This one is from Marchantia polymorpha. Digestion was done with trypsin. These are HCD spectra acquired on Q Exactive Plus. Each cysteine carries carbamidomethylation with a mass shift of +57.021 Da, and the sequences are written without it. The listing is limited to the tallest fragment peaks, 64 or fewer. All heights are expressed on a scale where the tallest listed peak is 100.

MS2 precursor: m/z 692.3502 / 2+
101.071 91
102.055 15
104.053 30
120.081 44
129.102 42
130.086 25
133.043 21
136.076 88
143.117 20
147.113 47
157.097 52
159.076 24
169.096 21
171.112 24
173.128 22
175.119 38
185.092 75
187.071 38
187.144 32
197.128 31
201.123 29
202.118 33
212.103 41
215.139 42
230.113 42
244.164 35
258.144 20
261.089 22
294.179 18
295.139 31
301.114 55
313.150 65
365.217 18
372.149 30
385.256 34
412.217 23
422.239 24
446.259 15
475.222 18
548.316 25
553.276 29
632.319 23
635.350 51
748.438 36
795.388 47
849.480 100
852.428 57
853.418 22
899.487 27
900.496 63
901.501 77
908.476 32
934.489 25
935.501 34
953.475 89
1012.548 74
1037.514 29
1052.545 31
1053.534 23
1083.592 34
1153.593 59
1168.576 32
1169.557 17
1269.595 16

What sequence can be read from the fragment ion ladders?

The 2+ precursor at m/z 692.3502 corresponds to a neutral mass of 1382.686 Da.

y fragments, read from the C-terminus, starting with one water and one proton (19.018):
y1 175.119: +156.101 = R
y3 385.256: +210.137 = perhaps L/I + P (order unknown)
y4 548.316: +163.060 = Y
y5 635.350: +87.034 = S
y6 748.438: +113.088 = L/I
y7 849.480: +101.042 = T
y8 1012.548: +163.068 = Y
y9 1083.592: +71.044 = A
MH+ - last y ion: 300.10 = a gap, not read here

Stepping through the b ions from the N-terminus, beginning from a proton (1.007):
b 187.071: +186.064 = perhaps W, or A + D, or E + G (order unknown)
b 301.114: +114.043 = N
b 372.149: +71.035 = A

What the steps support is [186.064]NAYTLSY[210.137]R; they leave the rest open. Any L could be I.

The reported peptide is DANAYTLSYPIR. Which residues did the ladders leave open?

186.064: DA, 186.064 by calculation
210.137: PI, 210.137 by calculation
Total: 1382.683 Da calculated, 1382.686 Da from the precursor.

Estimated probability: 0.99
Peak assignments:
Y immonium 136.076
a2 159.076
y1 175.119
b2 187.071
b3 301.114
b4 372.149
y3 385.256
y4 548.316
y5 635.350
y6 748.438
y7 849.480
y8 1012.548
y9 1083.592